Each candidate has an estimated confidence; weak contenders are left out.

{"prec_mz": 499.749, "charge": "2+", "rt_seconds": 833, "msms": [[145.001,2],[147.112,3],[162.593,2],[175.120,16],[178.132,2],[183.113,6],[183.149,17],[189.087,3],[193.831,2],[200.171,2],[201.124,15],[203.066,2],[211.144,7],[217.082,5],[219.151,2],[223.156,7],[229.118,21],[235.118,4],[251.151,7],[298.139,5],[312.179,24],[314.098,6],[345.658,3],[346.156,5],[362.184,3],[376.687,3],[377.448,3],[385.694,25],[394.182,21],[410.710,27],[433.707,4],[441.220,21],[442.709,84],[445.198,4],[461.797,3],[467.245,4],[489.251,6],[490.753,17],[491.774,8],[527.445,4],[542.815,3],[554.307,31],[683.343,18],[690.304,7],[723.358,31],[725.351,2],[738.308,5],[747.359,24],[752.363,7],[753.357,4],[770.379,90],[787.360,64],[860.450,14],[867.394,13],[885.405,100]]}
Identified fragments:
y1 175.120
y2 312.179
y3 441.220
y4 554.307
y5 683.343
y6 770.379
y6^2 385.694
y7 885.405
b2 229.118
b4 445.198
y6-18 752.363
y6-17 753.357
y6-18^2 376.687
y7-18 867.394
b3-18 298.139
a2 201.124
int(SE-28) 189.087
int(DS) 203.066
int(SE) 217.082
Interpretation: IDSELEHR [0.99]
Modifications: none
Chemical formula: C41H67N13O16
Calculated monoisotopic mass: 997.4829 Da
Cleavages seen: 7 of 7
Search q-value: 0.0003
Precursor neutral mass: 997.483 Da
Order not shown by the fragments: none

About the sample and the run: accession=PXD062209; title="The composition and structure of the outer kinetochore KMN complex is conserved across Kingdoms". The sample material stems from Arabidopsis thaliana. Affinity purification coupled to mass spectrometry in Arabidopsis cell suspension cultures was used to define the composition of the outer kinetochore KMN complex in plants. DSN1, CSM1 (N- and C-terminal GSrhino fusions) and KNL1 (N-terminal fusion) served as baits, each purified in triplicate. Interactors were filtered against a large control AP-MS dataset of non-related baits. The sample: material: cell suspension culture; extract: GSrhino affinity purification, on-bead digest. Proteolysis: trypsin. Recorded on Q Exactive.